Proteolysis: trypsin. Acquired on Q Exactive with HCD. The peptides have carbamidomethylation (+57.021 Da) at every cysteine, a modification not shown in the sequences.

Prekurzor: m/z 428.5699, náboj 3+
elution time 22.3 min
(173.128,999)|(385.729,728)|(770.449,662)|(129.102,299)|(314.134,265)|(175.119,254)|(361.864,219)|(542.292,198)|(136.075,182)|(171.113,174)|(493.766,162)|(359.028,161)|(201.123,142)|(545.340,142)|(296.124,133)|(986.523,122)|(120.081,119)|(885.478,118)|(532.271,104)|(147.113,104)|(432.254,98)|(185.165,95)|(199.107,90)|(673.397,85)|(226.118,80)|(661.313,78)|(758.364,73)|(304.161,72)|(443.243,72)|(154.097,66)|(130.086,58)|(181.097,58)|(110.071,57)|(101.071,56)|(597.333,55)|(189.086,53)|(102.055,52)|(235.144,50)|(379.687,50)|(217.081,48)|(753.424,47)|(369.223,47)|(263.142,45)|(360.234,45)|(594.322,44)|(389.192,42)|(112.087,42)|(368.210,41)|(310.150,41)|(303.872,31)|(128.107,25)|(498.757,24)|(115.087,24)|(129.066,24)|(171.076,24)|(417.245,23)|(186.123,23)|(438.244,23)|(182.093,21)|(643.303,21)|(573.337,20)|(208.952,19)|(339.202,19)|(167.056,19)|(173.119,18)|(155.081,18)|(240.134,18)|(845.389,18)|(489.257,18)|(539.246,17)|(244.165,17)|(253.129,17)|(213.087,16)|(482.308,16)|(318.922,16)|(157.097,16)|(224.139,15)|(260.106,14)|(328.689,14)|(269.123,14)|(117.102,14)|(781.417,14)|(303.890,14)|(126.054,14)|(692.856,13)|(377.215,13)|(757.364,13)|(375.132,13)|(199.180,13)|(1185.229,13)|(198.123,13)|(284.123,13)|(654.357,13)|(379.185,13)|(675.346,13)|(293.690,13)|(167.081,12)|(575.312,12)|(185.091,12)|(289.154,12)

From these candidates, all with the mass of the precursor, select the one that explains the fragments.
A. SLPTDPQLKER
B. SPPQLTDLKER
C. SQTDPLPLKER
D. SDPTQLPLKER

Which one? A, SLPTDPQLKER.

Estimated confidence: 0.99
Assignments: Imm-Q = 101.07, Imm-E = 102.06, Imm-R-NH3 = 112.09, internal-PT-CO = 171.11, a_2 = 173.13, y_1 = 175.12, internal-PT-H2O = 181.10, internal-DP-CO = 185.09, internal-TD-CO = 189.09, internal-PQ-CO = 198.12, internal-PT = 199.11, b_2 = 201.12, internal-DP = 213.09, internal-TD = 217.08, internal-PQ = 226.12, internal-PTD-H2O = 296.12, y_2 = 304.16, internal-PTD = 314.13, y_5-NH3++ = 328.69, internal-PQL = 339.20, y_9+++ = 361.86, y_6-NH3++ = 377.22, y_6++ = 385.73, y_3 = 432.25, y_7++ = 443.24, y_8++ = 493.77, internal-PTDPQ = 539.25, y_9++ = 542.29, y_4 = 545.34, y_5 = 673.40, y_6-NH3 = 753.42, y_6 = 770.45, y_7 = 885.48, y_8 = 986.52